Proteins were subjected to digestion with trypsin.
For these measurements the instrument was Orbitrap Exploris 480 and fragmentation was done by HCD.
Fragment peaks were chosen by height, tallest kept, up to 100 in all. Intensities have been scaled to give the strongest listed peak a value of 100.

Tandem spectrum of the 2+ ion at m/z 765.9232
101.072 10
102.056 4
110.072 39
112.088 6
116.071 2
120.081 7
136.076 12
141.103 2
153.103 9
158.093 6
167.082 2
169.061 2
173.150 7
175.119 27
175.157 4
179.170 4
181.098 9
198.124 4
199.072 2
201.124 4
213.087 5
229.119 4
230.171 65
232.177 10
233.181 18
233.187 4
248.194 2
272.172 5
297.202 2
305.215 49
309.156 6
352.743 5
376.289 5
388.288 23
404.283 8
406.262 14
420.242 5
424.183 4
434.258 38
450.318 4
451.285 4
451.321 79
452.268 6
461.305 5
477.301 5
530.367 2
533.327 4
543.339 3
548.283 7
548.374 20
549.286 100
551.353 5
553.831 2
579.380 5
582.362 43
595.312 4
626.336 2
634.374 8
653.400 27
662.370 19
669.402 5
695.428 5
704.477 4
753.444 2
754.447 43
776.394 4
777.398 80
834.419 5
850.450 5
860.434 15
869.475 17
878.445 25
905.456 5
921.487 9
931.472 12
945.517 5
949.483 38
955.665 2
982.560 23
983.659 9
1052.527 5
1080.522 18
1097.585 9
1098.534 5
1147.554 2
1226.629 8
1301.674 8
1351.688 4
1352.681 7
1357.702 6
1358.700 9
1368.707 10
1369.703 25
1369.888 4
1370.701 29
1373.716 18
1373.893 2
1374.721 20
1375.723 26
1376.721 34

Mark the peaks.
E immonium at 102.056; int DI-CO at 201.124; int DI at 229.119; whole tag at 305.215; a1 at 406.262; b1 at 434.258; y1 at 451.321; b2 at 549.286; y2 at 582.362; a3 at 634.374; y3 at 653.400; b3 at 662.370; y4 at 754.447; b4 at 777.398; a5 at 850.450; b5-H2O at 860.434; y5 at 869.475; b5 at 878.445; a6 at 921.487; b6-H2O at 931.472; b6 at 949.483; y6 at 982.560; a7 at 1052.527; b7 at 1080.522; y7 at 1097.585

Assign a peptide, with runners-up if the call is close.
(+304.21)-EDIDTAMK(+304.21)
ID confidence: 0.99